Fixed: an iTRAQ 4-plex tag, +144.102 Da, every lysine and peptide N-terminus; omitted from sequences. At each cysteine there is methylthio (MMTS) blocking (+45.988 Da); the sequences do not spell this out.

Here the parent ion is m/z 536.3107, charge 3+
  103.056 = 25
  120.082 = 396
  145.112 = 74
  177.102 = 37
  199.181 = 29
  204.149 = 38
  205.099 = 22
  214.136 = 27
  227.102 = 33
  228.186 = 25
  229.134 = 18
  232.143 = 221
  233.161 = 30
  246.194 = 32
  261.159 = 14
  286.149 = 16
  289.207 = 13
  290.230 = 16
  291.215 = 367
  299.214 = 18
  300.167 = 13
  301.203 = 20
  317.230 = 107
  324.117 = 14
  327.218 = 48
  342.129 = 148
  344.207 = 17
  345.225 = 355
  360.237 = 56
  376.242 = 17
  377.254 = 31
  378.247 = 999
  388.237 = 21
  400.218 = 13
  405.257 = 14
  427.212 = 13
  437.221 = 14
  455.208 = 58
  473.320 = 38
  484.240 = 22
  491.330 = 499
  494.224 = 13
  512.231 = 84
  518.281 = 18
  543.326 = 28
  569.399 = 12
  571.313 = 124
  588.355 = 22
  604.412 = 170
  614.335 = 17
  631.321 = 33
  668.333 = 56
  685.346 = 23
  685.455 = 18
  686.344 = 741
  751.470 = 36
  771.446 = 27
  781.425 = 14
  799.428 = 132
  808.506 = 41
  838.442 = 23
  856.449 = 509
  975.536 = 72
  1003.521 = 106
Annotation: 291.215 = y1, 378.247 = y2, 491.330 = y3, 604.412 = y4, 751.470 = y5, 376.242 = y5^2+, 808.506 = y6, 232.143 = b1, 345.225 = b2, 571.313 = b4, 686.344 = b5, 799.428 = b6, 856.449 = b7, 1003.521 = b8, 360.237 = y2-18, 473.320 = y3-18, 327.218 = b2-18, 668.333 = b5-18, 781.425 = b6-18, 838.442 = b7-18, 204.149 = a1, 317.230 = a2, 543.326 = a4, 227.102 = int PE, 261.159 = int FL, 324.117 = int PED-18, 342.129 = int PED, 512.231 = int PEDLG, 120.082 = immonium F
Sequence: SLPEDLGFLISK (very strong)
Modified residues: only the fixed ones
Chemical formula: C69[13C]6H123N15[15N]2O21
Monoisotopic mass: 1605.9221 Da
Mass error: -7.4 ppm
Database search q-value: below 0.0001
Neutral mass: 1605.910 Da
Order not fixed by the main ion series: P3-E4

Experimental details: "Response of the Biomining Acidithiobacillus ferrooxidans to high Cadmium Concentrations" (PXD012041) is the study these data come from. The biological source of the sample is Acidithiobacillus ferrooxidans ATCC 53993. Conditions of this sample: strain: ATCC 53993; material: cells; itraq mix: control (114), adapted to 100 mM CdSO4 (115), 60 min shock in 75 mM CdSO4 (116). Digestion of the proteins employed trypsin. Tandem mass spectra were obtained on TripleTOF 5600.